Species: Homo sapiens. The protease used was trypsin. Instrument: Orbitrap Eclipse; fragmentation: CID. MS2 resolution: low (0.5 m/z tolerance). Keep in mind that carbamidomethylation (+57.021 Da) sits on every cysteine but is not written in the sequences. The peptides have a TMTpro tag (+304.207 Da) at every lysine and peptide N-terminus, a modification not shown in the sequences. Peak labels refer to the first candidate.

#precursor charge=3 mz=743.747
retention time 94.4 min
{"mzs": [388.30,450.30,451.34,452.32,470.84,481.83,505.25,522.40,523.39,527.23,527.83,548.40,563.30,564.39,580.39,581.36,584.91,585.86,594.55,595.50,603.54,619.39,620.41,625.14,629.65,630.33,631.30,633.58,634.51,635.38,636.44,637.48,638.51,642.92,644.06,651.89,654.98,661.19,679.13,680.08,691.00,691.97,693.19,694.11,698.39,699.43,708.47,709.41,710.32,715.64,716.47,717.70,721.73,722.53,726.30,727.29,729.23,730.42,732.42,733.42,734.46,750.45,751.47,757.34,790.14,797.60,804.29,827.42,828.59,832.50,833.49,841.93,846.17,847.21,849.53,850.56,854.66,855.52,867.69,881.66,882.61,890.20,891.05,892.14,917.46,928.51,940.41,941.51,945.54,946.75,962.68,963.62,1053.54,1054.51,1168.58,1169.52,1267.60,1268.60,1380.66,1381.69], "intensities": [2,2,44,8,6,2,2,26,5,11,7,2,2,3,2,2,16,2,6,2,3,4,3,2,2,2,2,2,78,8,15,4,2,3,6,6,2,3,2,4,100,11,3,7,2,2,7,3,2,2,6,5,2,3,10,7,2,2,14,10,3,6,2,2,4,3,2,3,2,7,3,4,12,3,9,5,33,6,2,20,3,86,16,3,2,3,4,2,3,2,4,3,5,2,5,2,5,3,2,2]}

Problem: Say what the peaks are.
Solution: 451.34: y1; 522.40: y2; 636.44: y3; 750.45: y4; 849.53: y5; 962.68: y6; 698.39: b3; 827.42: b4; 940.41: b5; 1053.54: b6; 527.23: b6 2+; 1168.58: b7; 584.91: b7 2+; 1267.60: b8; 634.51: b8 2+; 1380.66: b9; 691.00: b9 2+; 854.66: b12 2+; 890.20: b13 2+; 732.42: y4-H2O; 452.32: y1 isotope; 523.39: y2 isotope; 637.48: y3 isotope; 751.47: y4 isotope; 850.56: y5 isotope; 941.51: b5 isotope; 963.62: y6 isotope; 1054.51: b6 isotope; 1169.52: b7 isotope; 1268.60: b8 isotope; 1381.69: b9 isotope

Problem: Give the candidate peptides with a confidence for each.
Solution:
1) DDYELIDVLVNNAK 99%

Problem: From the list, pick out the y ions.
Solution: y1, y2, y3, y4, y5 and y6.

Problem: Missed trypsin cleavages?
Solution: Zero.

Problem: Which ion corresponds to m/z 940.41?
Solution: The annotation at m/z 940.41 is b5, which stands for the first 5 residues (DDYEL), charge 1+.

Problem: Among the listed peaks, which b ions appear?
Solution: b3, b4, b5, b6, b7, b8, b9, b12 and b13.